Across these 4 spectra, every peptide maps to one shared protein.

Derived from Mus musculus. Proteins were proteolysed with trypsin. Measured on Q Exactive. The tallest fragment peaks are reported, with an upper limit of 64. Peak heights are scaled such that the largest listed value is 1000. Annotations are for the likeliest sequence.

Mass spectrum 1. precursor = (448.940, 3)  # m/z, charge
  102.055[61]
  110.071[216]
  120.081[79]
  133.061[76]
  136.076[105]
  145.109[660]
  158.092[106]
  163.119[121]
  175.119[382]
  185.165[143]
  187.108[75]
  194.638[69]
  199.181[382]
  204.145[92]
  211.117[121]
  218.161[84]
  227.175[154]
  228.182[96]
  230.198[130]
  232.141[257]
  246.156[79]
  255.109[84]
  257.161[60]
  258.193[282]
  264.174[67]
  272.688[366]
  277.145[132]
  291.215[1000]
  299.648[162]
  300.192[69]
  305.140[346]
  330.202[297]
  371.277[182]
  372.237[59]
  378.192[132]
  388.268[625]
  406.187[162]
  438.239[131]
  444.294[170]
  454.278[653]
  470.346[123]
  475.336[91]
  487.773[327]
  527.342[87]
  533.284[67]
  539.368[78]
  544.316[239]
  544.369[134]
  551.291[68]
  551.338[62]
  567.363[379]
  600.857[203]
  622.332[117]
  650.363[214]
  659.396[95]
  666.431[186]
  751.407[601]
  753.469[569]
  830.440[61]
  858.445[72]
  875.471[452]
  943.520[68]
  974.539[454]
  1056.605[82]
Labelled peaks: 291.215 [y1 +K[iTRAQ4plex]], 388.268 [y2 +P], 194.638 [y2++], 544.369 [y3 +R], 272.688 [y3++], 659.396 [y4 +D], 330.202 [y4++], 875.471 [y6 +SE], 438.239 [y6++], 974.539 [y7 +V], 487.773 [y7++], 544.316 [y8++ +I], 258.193 [b1 +[iTRAQ4plex]-L], 371.277 [b2 +I], 470.346 [b3 +V], 527.342 [y3-NH3], 264.174 [y3-NH3++], 858.445 [y6-NH3], 539.368 [b4-H2O], 230.198 [a1], 300.192 [internal IVS], 102.055 [imm. E], 145.109 [whole tag]
Best match: [iTRAQ4plex]-LIVSEDRPK[iTRAQ4plex]
Confidence: secure

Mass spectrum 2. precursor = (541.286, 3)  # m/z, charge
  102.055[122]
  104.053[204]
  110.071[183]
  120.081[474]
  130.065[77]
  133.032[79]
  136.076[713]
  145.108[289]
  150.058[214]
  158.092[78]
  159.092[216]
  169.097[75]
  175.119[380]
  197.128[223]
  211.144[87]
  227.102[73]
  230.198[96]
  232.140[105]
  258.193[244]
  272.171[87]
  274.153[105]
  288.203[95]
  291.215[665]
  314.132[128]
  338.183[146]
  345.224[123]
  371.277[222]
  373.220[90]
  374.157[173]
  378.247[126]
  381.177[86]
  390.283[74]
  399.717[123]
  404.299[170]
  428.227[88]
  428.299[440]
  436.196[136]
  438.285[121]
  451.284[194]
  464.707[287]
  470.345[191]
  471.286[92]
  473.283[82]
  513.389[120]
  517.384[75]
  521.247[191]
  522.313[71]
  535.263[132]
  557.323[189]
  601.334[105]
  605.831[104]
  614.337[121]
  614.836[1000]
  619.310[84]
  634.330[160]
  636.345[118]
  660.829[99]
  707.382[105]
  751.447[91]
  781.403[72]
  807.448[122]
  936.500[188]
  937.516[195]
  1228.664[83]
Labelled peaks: 150.058 [y1 +M], 258.193 [b1 +[iTRAQ4plex]-L], 371.277 [b2 +L], 451.284 [b5++ +K[iTRAQ4plex]EE], 557.323 [b7++ +PD], 1228.664 [b8 +D], 614.836 [b8++], 378.247 [b4-NH3++], 605.831 [b8-H2O++], 230.198 [a1], 102.055 [imm. E], 104.053 [imm. M], 145.108 [whole tag]
Best match: [iTRAQ4plex]-LLK[iTRAQ4plex]EEPDDLMM
Confidence: secure

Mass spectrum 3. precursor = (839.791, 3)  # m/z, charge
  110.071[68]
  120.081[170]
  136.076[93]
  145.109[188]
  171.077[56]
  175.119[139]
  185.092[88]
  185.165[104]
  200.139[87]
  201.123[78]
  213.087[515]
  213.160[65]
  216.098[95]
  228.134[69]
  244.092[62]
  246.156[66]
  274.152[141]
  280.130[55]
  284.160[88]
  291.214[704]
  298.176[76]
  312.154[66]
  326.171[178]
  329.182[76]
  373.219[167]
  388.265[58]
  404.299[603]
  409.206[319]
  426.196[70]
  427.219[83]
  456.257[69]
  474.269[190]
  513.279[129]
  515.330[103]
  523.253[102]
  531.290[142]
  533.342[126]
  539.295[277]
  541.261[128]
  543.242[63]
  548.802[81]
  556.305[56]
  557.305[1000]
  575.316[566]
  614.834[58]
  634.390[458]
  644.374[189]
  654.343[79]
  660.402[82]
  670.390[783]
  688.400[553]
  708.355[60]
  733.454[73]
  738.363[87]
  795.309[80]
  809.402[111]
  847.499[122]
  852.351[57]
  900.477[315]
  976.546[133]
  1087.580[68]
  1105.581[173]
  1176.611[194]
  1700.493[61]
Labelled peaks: 291.214 [y1 +K[iTRAQ4plex]], 404.299 [y2 +I], 533.342 [y3 +E], 634.390 [y4 +T], 733.454 [y5 +V], 847.499 [y6 +N], 976.546 [y7 +E], 1105.581 [y8 +E], 1176.611 [y9 +A], 274.152 [b1 +[iTRAQ4plex]-E], 373.219 [b2 +V], 474.269 [b3 +T], 575.316 [b4 +T], 688.400 [b5 +I], 900.477 [b7 +PD], 515.330 [y3-H2O], 1087.580 [y8-H2O], 456.257 [b3-H2O], 557.305 [b4-H2O], 670.390 [b5-H2O], 246.156 [a1], 660.402 [a5], 185.092 [internal PD-CO], 200.139 [internal NI-CO], 201.123 [internal VT], 213.087 [internal PD], 216.098 [internal TN], 228.134 [internal NI], 244.092 [internal EN], 326.171 [internal IPD], 329.182 [internal ITN], 427.219 [internal TIPD], 541.261 [internal PDITN], 654.343 [internal PDITNI], 145.109 [whole tag]
Best match: [iTRAQ4plex]-EVTTIPDITNIAEENVTEIK[iTRAQ4plex]
Confidence: secure

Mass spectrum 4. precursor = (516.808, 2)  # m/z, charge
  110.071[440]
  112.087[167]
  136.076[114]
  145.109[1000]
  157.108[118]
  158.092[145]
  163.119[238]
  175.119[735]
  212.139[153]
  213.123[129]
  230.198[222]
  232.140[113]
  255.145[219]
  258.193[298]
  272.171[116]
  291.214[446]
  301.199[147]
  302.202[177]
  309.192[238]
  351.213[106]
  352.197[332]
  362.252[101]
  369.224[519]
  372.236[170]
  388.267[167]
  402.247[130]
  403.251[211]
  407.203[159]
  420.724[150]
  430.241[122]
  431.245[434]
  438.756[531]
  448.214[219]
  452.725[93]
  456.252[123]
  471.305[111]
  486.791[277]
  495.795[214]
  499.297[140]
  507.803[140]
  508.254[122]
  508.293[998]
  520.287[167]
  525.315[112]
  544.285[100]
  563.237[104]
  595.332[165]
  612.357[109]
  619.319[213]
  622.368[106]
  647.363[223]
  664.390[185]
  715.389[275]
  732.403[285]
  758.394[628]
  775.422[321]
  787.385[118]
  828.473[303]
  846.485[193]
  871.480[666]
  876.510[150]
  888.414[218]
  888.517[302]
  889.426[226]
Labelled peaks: 175.119 [y1 +R], 272.171 [y2 +P], 369.224 [y3 +P], 612.357 [y5 +SR], 775.422 [y6 +Y], 258.193 [b1 +[iTRAQ4plex]-I], 508.293 [b3 +YS], 664.390 [b4 +R], 157.108 [y1-H2O], 158.092 [y1-NH3], 255.145 [y2-NH3], 351.213 [y3-H2O], 352.197 [y3-NH3], 595.332 [y5-NH3], 758.394 [y6-NH3], 647.363 [b4-NH3], 230.198 [a1], 507.803 [p-H2O++], 407.203 [internal YSR], 112.087 [imm. R-NH3], 136.076 [imm. Y], 145.109 [whole tag]
Best match: [iTRAQ4plex]-IYSRPPR
Confidence: secure

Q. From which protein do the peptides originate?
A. Calcium-binding and spermatid-specific protein 1 (Cabs1, Q8C633).

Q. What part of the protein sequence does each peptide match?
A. IYSRPPR (9-15), EVTTIPDITNIAEENVTEIK (219-238), LIVSEDRPK (239-247), LLKEEPDDLMM (381-391).

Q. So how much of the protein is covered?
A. 47 of 391 residues; coverage 12%.